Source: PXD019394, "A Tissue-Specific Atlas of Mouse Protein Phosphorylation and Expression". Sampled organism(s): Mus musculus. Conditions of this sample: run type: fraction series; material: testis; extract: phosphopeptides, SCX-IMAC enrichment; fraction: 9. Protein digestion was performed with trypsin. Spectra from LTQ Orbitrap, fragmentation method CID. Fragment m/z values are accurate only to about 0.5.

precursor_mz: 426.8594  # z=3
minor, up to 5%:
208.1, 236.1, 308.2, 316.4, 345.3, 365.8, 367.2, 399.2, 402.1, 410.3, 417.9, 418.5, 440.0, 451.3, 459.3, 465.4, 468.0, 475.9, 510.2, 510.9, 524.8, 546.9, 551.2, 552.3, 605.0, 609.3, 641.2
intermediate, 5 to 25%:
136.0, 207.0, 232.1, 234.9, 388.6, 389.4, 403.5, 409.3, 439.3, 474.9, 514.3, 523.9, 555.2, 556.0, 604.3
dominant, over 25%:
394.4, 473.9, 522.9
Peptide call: AYS[Phospho]FDRNLGR (prob. 99%)
PTMs: phosphorylation on S3 | Chemical formula: C52H80N17O19P | Precursor mass error: +0.8 ppm | Share of listed intensity explained: 73% | Precursor neutral mass: 1277.556 Da | Residues the ladder does not order: R6-L8, G9-R10
Labelled peaks: Y immonium 136.0, a2 207.0, y2 232.1, b2 234.9, y5++ 308.2, y6++ 365.8, precursor-H3PO4+++ 394.4, b3 402.1, b7-H3PO4++ 418.5, y7++ 439.3, y8-H3PO4++ 473.9, y8++ 522.9, y9-H3PO4++ 555.2, y9++ 604.3